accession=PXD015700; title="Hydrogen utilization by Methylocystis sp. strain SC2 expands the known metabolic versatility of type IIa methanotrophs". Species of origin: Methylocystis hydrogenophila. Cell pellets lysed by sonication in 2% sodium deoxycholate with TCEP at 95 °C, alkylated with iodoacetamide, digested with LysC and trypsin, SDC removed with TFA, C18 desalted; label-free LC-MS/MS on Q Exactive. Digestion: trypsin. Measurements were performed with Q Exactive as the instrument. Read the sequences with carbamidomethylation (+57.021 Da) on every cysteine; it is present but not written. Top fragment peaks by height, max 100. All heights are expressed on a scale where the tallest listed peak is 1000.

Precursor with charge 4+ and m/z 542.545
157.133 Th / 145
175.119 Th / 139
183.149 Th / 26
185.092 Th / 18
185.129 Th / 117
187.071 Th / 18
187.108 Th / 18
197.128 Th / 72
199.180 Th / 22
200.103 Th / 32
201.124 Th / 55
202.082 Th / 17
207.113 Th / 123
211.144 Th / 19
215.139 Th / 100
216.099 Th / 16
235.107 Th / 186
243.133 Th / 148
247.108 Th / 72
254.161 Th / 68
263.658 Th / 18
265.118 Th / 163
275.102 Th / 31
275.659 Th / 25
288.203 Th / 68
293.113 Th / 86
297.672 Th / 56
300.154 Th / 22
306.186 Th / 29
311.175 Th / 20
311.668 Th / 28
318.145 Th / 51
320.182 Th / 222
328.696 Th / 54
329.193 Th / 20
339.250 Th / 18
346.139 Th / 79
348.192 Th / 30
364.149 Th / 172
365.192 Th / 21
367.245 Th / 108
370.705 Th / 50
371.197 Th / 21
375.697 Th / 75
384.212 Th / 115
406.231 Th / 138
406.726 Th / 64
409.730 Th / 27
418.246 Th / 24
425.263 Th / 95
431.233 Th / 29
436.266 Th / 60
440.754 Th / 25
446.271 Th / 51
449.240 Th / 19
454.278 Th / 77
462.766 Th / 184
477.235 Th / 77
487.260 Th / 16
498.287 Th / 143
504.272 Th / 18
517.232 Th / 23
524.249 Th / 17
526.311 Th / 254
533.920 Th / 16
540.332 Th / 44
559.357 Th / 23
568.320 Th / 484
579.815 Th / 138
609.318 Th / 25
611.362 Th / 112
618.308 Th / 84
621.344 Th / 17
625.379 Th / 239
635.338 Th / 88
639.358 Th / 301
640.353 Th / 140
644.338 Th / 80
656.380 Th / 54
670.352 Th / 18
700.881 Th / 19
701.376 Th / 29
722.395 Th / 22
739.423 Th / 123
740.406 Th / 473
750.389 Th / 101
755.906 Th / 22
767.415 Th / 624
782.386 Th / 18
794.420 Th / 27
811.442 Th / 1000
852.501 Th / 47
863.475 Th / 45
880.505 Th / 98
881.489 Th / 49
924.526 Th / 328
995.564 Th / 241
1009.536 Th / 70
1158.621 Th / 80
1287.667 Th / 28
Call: RPLSNAQIEYAIADVTHLR [0.99]
Mods: none
Elemental formula: C95H155N29O29
Calculated monoisotopic mass: 2166.1546 Da
Explained intensity: 86%
Backbone bonds with an ion: 17 of 18
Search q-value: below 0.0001
Neutral mass: 2166.151 Da
Order taken from the database: R1-P2
Ion assignments: 175.119 (y1), 288.203 (y2), 425.263 (y3), 526.311 (y4), 263.658 (y4^2+), 625.379 (y5), 740.406 (y6), 370.705 (y6^2+), 811.442 (y7), 924.526 (y8), 462.766 (y8^2+), 995.564 (y9), 498.287 (y9^2+), 1158.621 (y10), 579.815 (y10^2+), 1287.667 (y11), 644.338 (y11^2+), 700.881 (y12^2+), 254.161 (b2), 367.245 (b3), 454.278 (b4), 568.320 (b5), 639.358 (b6), 320.182 (b6^2+), 767.415 (b7), 384.212 (b7^2+), 880.505 (b8), 440.754 (b8^2+), 1009.536 (b9), 722.395 (y6-H2O), 794.420 (y7-NH3), 635.338 (y11-H2O^2+), 755.906 (y13-H2O^2+), 436.266 (b4-H2O), 275.659 (b5-H2O^2+), 621.344 (b6-H2O), 311.175 (b6-H2O^2+), 311.668 (b6-NH3^2+), 750.389 (b7-NH3), 375.697 (b7-NH3^2+), 863.475 (b8-NH3), 670.352 (b12-NH3^2+), 339.250 (a3), 611.362 (a6), 739.423 (a7), 852.501 (a8), 157.133 (int(AI-CO)), 183.149 (int(PL-CO)), 185.129 (int(AI)), 187.071 (int(AD)), 200.103 (int(AQ)), 201.124 (int(LS)), 202.082 (int(SN)), 207.113 (int(YA-CO)), 211.144 (int(PL)), 215.139 (int(IE-CO)), 235.107 (int(YA)), 243.133 (int(IE)), 265.118 (int(EY-CO)), 275.102 (int(EY-H2O)), 293.113 (int(EY)), 300.154 (int(IAD)), 346.139 (int(EYA-H2O)), 348.192 (int(YAI)), 364.149 (int(EYA)), 477.235 (int(IEYA))